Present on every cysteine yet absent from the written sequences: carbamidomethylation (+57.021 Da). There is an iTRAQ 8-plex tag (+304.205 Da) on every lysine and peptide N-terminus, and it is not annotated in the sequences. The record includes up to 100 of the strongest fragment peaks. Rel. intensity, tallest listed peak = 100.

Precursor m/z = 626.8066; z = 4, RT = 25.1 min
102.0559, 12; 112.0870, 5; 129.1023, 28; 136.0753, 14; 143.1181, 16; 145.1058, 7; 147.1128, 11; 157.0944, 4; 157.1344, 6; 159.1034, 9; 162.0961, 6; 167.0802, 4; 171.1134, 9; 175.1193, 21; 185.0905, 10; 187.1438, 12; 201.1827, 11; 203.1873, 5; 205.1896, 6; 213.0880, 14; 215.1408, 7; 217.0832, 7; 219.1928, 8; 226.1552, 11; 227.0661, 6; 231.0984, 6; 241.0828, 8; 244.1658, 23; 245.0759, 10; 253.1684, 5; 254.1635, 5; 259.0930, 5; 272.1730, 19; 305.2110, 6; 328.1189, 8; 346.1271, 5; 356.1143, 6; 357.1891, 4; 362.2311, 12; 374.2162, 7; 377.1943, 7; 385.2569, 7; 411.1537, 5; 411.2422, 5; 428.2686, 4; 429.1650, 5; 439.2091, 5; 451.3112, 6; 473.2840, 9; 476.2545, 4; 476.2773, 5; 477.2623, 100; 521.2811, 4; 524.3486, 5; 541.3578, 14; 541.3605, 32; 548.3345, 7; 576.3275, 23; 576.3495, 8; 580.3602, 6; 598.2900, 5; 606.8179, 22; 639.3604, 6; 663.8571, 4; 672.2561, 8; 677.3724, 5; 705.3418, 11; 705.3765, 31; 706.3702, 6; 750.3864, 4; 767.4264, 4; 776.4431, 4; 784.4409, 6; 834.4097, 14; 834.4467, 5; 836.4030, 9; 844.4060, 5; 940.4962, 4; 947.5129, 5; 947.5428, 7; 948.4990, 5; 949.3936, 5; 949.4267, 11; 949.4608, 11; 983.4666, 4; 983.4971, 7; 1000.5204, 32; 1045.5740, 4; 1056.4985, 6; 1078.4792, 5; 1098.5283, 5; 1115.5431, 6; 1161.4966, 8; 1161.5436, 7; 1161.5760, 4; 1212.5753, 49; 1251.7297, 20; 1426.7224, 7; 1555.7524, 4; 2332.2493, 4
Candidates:
#1 GDVEEDETIPDSEQDIRPR - 0.99
Mods: only the fixed ones; Matched intensity: 51%; From protein: Importin N-terminal domain-containing protein (TNPO1, A0ABI7YDY2); Taxon: Felis catus
Fragment assignments: 477.2623 is b2+ | 1212.5753 is y10+ | 1000.5204 is y8+ | 705.3765 is b4+ | 576.3275 is b3+ | 175.1193 is y1+ | 272.1730 is y2+ | 213.0880 is internal PD | 834.4097 is b5+ | 541.3578 is y4+ | 102.0559 is Imm-E | 362.2311 is b1+ | 705.3418 is y12-NH3++ | 949.4267 is b6+ | 185.0905 is internal PD-CO | 245.0759 is internal ED | 241.0828 is internal EE-H2O | 1161.5436 is b8-H2O+ | 983.4971 is y8-NH3+ | 548.3345 is a3+ | 217.0832 is internal SE | 1426.7224 is y12+ | 1115.5431 is y9+ | 231.0984 is internal ET | 784.4409 is y6+ | 227.0661 is internal ED-H2O | 305.2110 is tag ion | 639.3604 is y5-NH3+ | 259.0930 is internal EE | 112.0870 is Imm-R-NH3 | 677.3724 is a4+ | 411.2422 is y3-NH3+ | 598.2900 is y10-NH3++ | 1098.5283 is y9-NH3+ | 1078.4792 is b7+ | 476.2545 is y12+++ | 428.2686 is y3+ | 767.4264 is y6-NH3+ | 1555.7524 is y13+

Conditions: This one is from Felis catus. Experimental condition: time: 7 days post-infection. Proteolysis was carried out with trypsin. Analysis was carried out on TripleTOF 5600.